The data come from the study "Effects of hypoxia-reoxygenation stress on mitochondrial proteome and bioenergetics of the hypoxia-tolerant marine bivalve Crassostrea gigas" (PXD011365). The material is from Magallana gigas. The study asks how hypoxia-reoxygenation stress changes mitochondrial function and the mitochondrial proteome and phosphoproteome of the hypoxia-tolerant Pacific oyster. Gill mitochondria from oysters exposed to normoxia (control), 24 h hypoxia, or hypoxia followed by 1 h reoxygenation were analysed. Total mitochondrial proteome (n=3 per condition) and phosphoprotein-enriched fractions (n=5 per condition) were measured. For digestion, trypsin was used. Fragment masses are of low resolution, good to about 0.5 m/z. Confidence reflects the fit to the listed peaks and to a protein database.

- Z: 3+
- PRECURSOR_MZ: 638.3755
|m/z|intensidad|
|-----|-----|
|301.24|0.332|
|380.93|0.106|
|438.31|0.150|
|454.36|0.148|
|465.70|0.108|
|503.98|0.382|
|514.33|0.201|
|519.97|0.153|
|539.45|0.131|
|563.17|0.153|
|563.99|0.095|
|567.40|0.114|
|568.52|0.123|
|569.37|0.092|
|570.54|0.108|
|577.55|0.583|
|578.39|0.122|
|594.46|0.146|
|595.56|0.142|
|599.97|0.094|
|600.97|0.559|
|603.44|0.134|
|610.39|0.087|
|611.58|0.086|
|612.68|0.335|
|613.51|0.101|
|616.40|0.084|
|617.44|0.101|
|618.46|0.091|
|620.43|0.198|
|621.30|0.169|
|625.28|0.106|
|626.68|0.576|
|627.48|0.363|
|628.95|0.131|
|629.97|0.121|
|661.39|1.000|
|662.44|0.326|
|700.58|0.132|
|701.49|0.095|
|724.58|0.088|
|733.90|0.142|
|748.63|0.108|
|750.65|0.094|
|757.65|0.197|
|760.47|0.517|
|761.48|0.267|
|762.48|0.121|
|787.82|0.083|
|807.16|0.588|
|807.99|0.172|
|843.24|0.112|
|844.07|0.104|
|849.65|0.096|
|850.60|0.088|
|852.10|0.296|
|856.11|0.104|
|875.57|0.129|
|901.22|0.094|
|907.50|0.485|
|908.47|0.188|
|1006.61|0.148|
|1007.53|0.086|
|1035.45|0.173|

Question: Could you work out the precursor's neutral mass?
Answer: The neutral mass is 1912.105 Da, from (m/z − 1.00728) × 3.

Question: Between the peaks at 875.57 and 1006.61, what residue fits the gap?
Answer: Spacing 131.04 -> methionine (M), residue mass 131.04.

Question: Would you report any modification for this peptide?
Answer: The answer is no.

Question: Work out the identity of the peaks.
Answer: 301.24 [y3 +PGK] | 514.33 [y5 +NV] | 661.39 [y6 +F] | 760.47 [y7 +V] | 380.93 [y7++] | 907.50 [y8 +F] | 454.36 [y8++] | 519.97 [y9++ +M] | 852.10 [y15++] | 600.97 [y16+++ +P] | 875.57 [b8] | 1006.61 [b9 +M] | 503.98 [b9++] | 577.55 [b10++ +F] | 626.68 [b11++ +V] | 700.58 [b12++ +F] | 757.65 [b13++ +N] | 807.16 [b14++ +V] | 748.63 [b13-H2O++] | 438.31 [b4 or b8++] | 568.52 [b10-H2O++ or y15+++] | 662.44 [y6 M+1] | 761.48 [y7 M+1] | 908.47 [y8 M+1] | 1007.53 [b9 M+1]

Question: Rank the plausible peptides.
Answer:
1. LPQVKPVLMFVFNVPGK | 0.99